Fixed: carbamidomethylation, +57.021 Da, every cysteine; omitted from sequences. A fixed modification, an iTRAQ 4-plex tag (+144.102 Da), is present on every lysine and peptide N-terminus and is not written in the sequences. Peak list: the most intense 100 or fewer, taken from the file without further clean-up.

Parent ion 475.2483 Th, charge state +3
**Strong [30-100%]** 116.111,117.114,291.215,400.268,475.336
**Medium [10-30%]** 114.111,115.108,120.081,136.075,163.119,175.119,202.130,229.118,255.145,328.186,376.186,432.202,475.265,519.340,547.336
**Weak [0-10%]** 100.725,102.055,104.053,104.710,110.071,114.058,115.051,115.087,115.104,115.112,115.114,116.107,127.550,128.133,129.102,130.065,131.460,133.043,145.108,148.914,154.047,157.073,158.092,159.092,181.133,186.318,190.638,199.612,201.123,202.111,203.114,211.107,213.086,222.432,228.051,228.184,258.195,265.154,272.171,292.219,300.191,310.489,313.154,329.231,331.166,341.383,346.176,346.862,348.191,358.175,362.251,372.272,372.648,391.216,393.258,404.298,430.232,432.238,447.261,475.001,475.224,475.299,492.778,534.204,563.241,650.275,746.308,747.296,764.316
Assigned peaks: 175.119 (y_1), 272.171 (y_2), 432.202 (y_3), 563.241 (y_4), 650.275 (y_5), 764.316 (y_6), 258.195 (b_1), 329.231 (b_2), 400.268 (b_3), 547.336 (b_4), 158.092 (y_1-NH3), 255.145 (y_2-NH3), 746.308 (y_6-H2O), 747.296 (y_6-NH3), 372.272 (a_3), 519.340 (a_4), 104.053 (M immonium), 120.081 (F immonium), 133.043 (C(cam) immonium), 145.108 (intact tag), 114.111 (reporter ion), 115.104 (reporter ion), 115.108 (reporter ion), 115.112 (reporter ion), 115.114 (reporter ion), 116.107 (reporter ion), 116.111 (reporter ion), 117.114 (reporter ion)
Candidates:
1. LAAFLNSMCPR | near certain, 99%
PTMs: only the fixed ones; Molecular formula: C59[13C]3H102N17[15N]O16S2; Organism: Mus musculus; Observed mass: 1422.723 Da; Residues whose order the peaks leave open: none

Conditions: Sampled organism(s): Mus musculus. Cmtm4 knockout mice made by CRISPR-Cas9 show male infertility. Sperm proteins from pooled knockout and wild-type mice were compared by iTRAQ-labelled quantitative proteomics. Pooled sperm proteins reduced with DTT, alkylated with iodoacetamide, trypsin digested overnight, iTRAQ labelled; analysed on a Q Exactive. Sample conditions: material: sperm; itraq mix: Cmtm4 knockout and wild type. The enzyme used for digestion was trypsin. The instrument used was Q Exactive.